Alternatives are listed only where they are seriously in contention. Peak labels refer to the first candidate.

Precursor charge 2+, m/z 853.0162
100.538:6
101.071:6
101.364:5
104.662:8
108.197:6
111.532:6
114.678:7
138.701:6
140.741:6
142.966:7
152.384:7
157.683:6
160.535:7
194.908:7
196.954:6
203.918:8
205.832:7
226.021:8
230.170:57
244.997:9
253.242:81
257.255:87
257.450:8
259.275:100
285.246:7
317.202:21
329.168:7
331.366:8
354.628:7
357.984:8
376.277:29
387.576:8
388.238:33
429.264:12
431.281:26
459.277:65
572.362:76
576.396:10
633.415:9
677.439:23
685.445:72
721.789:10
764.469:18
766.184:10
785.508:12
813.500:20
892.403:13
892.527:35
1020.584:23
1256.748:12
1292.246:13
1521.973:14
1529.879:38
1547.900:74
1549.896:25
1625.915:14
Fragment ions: imm Q 101.071 | tag ion 230.170 | b1 317.202 | y1 376.277 | b2 388.238 | a3 431.281 | b3 459.277 | b4 572.362 | y3 576.396 | y4 677.439 | b5 685.445 | y5 764.469 | a6 785.508 | b6 813.500 | y6 892.527 | y7 1020.584
Rank 1: [+229.1629]-SAALIQQSTTVK[+229.1629] (confidence 99%)
Mods: a TMT 6/10/11-plex tag on the N-terminus and a TMT 6/10/11-plex tag on K12
Formula: C69[13C]8H135N17[15N]2O23
Calculated monoisotopic mass: 1704.0187 Da
Precursor error: -0.5 ppm
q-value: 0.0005
Organism: Mytilus galloprovincialis
Neutral mass: 1704.018 Da
Stretches of unproven order: T10-V11

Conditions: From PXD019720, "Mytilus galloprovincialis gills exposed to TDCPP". The sample was prepared from Mytilus galloprovincialis. The sample: run type: fraction series; material: gills; mixed conditions: control, solvent control (acetone) and TDCPP 10 µg/L at 7 and 28 days; extract: high pH reversed-phase peptide fraction; fraction: fraction 6. Enzymatic digestion was performed using trypsin. Measured on LTQ Orbitrap Elite.